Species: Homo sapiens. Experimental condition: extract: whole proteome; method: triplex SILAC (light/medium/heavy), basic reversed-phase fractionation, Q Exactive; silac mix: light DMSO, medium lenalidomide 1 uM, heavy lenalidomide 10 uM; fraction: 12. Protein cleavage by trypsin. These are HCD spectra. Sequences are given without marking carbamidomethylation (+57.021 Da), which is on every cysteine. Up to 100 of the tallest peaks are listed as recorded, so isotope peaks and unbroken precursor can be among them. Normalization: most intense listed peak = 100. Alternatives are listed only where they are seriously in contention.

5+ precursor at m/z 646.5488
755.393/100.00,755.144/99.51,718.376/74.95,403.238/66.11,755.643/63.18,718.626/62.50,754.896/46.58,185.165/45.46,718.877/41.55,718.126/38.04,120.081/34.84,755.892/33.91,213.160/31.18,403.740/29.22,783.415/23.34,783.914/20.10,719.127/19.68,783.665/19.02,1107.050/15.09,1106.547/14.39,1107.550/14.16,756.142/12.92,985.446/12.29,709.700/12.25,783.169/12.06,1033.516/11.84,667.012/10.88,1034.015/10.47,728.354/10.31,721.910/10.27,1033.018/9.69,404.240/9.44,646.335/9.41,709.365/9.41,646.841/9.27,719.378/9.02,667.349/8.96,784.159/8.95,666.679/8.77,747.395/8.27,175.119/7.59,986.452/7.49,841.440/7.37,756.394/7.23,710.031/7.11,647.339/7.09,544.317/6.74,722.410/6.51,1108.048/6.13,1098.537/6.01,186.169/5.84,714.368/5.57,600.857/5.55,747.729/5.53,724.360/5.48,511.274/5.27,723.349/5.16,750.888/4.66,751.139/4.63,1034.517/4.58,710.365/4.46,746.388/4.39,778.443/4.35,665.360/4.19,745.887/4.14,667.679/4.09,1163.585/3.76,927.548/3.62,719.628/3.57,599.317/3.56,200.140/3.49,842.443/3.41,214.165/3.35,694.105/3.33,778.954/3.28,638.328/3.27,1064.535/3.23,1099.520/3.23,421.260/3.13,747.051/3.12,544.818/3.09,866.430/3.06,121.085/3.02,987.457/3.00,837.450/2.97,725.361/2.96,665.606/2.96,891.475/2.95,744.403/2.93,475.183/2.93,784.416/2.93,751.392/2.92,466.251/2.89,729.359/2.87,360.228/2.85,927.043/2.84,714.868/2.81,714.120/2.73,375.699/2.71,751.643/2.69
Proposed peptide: VLFPDRYVLQGFFRPSETVGDLRDFVR - 99%
Molecular formula: C150H226N40O40
Error: +6.1 ppm
Backbone bonds with an ion: 11 of 26
Taxon: Homo sapiens
Measured neutral mass: 3227.708 Da
Order not fixed by the main ion series: V1-L2, P4-Y7, G11-R14, P15-T18, V19-D21, L22-D24, F25-V26
Annotation: 718.376 b(18)^3, 403.238 y(6)^2, 185.165 a(2), 120.081 imm. F, 213.160 b(2), 403.740 y(6)^2+i, 783.415 b(13)-NH3^2, 783.914 b(13)-NH3^2+i, 709.700 y(18)^3+i, 667.012 y(17)^3+i, 404.240 y(6)^2+2i, 709.365 y(18)^3, 667.349 y(17)^3+2i, 666.679 y(17)^3, 175.119 y(1), 710.031 y(18)^3+2i, 186.169 a(2)+i, 710.365 y(18)^3+3i, 746.388 y(13)^2+i, 745.887 y(13)^2, 667.679 y(17)^3+3i, 214.165 b(2)+i, 421.260 y(3), 747.051 y(19)^3, 121.085 imm. F+i, 891.475 b(7), 744.403 int. PDRYVL, 784.416 b(13)-NH3^2+2i, 360.228 b(3)